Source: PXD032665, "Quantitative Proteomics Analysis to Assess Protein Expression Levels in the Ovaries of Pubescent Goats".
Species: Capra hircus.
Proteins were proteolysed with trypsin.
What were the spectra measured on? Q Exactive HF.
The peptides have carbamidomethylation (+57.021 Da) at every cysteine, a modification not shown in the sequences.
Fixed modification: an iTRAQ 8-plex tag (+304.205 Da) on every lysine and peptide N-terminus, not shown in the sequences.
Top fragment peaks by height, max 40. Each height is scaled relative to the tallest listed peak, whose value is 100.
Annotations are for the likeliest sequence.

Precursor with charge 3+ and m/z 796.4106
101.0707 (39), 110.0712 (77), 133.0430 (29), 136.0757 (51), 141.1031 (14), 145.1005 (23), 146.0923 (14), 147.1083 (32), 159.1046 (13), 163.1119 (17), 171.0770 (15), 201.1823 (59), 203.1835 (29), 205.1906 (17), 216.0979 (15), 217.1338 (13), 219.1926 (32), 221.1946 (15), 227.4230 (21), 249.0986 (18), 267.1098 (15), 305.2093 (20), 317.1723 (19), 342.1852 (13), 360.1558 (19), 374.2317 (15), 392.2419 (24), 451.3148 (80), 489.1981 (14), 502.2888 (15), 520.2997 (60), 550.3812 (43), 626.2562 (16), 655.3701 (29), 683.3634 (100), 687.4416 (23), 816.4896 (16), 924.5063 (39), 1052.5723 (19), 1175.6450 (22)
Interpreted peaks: 451.31: y1+ +K | 550.38: y2+ +V | 687.44: y3+ +H | 816.49: y4+ +E | 1175.65: y7+ +PFD | 392.24: b1+ +S | 520.30: b2+ +Q | 683.36: b3+ +Y | 924.51: b5+ +LQ | 1052.57: b6+ +Q | 502.29: b2-H2O+ | 655.37: a3+ | 249.10: int(EH-H2O) | 267.11: int(EH) | 360.16: int(PFD) | 489.20: int(PFDE) | 626.26: int(PFDEH) | 101.07: imm(Q) | 110.07: imm(H) | 133.04: imm(C(cam)) | 136.08: imm(Y) | 305.21: whole tag
Proposed peptide: SQYLQQCPFDEHVK (0.99)
Modified residues: only the fixed ones | Elemental formula: C92[13C]14H163N27[15N]2O31S | Calculated mass: 2386.2201 Da | Error: -4.2 ppm | Matched intensity: 67% | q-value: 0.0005 | Neutral mass: 2386.210 Da | Specificity: one end was not made by the enzyme | Residues whose order the peaks leave open: L4-Q5, P8-D10